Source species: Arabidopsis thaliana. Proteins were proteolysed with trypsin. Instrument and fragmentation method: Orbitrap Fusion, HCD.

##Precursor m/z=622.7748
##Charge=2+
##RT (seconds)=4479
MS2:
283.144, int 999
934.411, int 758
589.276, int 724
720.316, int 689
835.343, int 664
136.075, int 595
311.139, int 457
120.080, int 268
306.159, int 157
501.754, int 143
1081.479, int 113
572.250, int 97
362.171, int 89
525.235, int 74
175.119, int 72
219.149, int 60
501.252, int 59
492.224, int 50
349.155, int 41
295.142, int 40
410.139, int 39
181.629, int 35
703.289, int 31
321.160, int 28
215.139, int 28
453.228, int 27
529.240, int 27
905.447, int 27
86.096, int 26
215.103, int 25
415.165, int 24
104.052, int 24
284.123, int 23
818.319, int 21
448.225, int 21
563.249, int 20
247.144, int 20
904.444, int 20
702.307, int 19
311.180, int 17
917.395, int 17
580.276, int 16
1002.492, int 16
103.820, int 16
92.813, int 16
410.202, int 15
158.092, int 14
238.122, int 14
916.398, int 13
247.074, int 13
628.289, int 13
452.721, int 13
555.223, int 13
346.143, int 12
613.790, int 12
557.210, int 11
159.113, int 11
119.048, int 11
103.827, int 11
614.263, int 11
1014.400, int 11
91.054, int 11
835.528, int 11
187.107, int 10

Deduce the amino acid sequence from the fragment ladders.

The precursor's neutral mass is 1243.535 Da, given m/z 622.7748 and charge 2+.

The y-ion series, read from the C-terminus, with a start of 19.018 (water plus a proton):
y1 175.119: +156.101 = R
y2 306.159: +131.040 = M
y 492.224: +186.065 = a gap, perhaps W, or A + D, or E + G
y 589.276: +97.052 = P
y 720.316: +131.040 = M
y 835.343: +115.027 = D
y 934.411: +99.068 = V
y 1081.479: +147.068 = F
The whole peptide (MH+) lies 163.06 above the last y ion, matching Y

b ions: N-terminus first, starting mass one proton (1.007):
b2 311.139: +310.132 = a gap, perhaps F + Y
b4 525.235: +214.096 = a gap, perhaps D + V

So far the sequence reads YFVDMP[186.065]MR, with masses in place of the unread parts.

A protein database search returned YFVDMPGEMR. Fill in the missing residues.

186.065 = GE (calculated 186.064)
Its calculated mass is 1243.537 Da, and the precursor gives 1243.535.

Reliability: 0.99
What each peak is: imm. M (104.05), imm. F (120.08), imm. Y (136.08), y1-NH3 (158.09), y1 (175.12), int(VD-CO) (187.11), int(VD) (215.10), int(FV-CO) (219.15), int(DM) (247.07), int(FV) (247.14), a2 (283.14), int(PGE) (284.12), y5++ (295.14), y2 (306.16), b2 (311.14), int(VDM) (346.14), int(FVD) (362.17), int(MPGE) (415.17), y4 (492.22), b4 (525.24), y5-NH3 (572.25), y5 (589.28), prec-NH3++ (614.26), y6-H2O (702.31), y6-NH3 (703.29), y6 (720.32), y7-NH3 (818.32), y7 (835.34), y8-H2O (916.40), y8 (934.41), y9 (1081.48)